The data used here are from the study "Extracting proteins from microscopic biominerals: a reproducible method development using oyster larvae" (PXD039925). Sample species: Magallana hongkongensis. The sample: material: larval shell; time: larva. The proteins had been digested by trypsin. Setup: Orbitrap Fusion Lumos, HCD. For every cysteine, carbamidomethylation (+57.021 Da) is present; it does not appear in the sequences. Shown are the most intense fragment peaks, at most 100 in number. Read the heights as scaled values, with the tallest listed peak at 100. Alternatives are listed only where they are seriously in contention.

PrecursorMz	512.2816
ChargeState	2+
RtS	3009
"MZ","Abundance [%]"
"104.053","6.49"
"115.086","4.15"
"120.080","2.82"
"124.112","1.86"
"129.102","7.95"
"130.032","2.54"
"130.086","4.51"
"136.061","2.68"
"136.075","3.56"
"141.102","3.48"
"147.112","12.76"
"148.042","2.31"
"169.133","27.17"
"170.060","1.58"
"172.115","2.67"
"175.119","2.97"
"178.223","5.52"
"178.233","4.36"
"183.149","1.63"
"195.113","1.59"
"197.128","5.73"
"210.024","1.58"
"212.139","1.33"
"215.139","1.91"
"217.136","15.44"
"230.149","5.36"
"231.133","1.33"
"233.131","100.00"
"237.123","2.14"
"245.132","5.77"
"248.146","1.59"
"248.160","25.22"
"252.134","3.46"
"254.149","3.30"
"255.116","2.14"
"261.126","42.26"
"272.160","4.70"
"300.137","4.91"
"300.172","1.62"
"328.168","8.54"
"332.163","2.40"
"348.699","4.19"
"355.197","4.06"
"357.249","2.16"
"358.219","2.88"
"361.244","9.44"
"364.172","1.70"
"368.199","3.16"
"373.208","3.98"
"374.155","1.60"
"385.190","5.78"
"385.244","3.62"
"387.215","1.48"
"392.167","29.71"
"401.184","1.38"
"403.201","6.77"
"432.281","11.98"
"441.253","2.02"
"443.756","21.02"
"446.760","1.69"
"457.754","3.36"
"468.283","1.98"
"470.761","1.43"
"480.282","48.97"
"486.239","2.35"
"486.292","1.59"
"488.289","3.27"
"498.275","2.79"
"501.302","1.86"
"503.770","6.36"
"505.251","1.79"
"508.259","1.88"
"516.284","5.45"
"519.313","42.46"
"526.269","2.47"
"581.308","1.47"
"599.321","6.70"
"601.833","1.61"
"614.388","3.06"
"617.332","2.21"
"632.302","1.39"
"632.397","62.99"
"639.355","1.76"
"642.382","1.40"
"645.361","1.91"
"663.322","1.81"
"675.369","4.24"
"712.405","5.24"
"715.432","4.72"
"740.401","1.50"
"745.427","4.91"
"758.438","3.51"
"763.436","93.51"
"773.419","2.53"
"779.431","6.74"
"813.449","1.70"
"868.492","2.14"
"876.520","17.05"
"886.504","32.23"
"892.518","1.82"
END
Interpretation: M[+15.9949]LMLSALTK 99%
Molecular formula: C44H82N10O13S2 | Monoisotopic mass: 1022.5504 Da | Explained intensity: 73% | Bond coverage: 8 of 8 | Protein match: Uncharacterized protein (CGI_10007243, K1QDT3) | Neutral mass: 1022.549 Da | Order not fixed by the main ion series: none
Marked peaks:
104.053,immonium M
129.102,y_1-H2O
130.086,y_1-NH3
147.112,y_1
197.128,b_2-CH4SO
215.139,internal LT
217.136,internal LM-CO
230.149,y_2-H2O
231.133,y_2-NH3
233.131,a_2
245.132,internal LM
248.160,y_2
254.149,internal LSA-H2O
261.126,b_2
272.160,internal LSA
328.168,b_3-CH4SO
332.163,internal MLS
361.244,y_3
364.172,a_3
373.208,internal SALT
374.155,b_3-H2O
385.244,internal LSAL
392.167,b_3
403.201,internal MLSA
432.281,y_4
441.253,b_4-CH4SO
480.282,prec-CH4SO^2
501.302,y_5-H2O
503.770,prec-NH3^2
505.251,b_4
519.313,y_5
599.321,b_6-CH4SO
614.388,y_6-H2O
632.397,y_6
663.322,b_6
712.405,b_7-CH4SO
745.427,y_7-H2O
763.436,y_7
813.449,b_8-CH4SO
876.520,y_8